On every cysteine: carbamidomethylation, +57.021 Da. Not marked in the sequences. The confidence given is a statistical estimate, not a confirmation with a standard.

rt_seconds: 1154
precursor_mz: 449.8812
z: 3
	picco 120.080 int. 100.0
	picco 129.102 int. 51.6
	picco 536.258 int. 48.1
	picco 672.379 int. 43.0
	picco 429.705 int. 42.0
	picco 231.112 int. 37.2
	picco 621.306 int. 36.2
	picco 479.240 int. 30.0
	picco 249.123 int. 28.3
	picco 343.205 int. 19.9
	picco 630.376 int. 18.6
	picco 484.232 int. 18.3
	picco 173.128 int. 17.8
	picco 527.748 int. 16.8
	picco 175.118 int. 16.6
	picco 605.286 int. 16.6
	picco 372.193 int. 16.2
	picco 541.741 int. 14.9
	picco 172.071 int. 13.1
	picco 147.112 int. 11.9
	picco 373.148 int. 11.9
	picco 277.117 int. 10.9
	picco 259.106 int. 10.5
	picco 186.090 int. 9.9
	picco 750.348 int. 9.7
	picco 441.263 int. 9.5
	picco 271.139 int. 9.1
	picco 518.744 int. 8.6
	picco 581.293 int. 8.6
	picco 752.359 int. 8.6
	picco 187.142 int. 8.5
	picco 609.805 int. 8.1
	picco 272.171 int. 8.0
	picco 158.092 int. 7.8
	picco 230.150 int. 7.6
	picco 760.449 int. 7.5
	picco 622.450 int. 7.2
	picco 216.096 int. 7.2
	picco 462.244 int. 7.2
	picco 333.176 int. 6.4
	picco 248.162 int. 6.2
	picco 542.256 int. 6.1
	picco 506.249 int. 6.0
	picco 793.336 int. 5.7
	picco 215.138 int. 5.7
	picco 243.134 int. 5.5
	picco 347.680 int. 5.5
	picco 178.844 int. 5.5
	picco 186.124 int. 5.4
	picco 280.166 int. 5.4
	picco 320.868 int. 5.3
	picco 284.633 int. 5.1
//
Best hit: EFNVDREDAPR
Match probability: 99%
Monoisotopic mass: 1346.6215 Da; Explained intensity: 44%; Cleavages seen: 7 of 10; Residues the ladder does not order: E1-F2, R6-D8
Labelled peaks: immonium F = 120.080 | y9(2+) = 536.258 | y7(2+) = 429.705 | y8(2+) = 479.240 | a2 = 249.123 | y3 = 343.205 | y9-17(2+) = 527.748 | y1 = 175.118 | y6(2+) = 372.193 | b3-18 = 373.148 | b2 = 277.117 | b2-18 = 259.106 | y2 = 272.171 | y1-17 = 158.092

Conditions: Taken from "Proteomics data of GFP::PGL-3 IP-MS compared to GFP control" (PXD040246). Sample source (organism): Caenorhabditis elegans. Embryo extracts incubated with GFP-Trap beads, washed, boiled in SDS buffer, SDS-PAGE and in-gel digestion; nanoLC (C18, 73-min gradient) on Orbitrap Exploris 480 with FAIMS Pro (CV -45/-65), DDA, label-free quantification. Sample details: material: embryos; treatment: heat stress (26 °C); extract: GFP-Trap immunoprecipitation. Proteolysis: trypsin. Peptides were fragmented with HCD and the spectra were recorded on Orbitrap Exploris 480.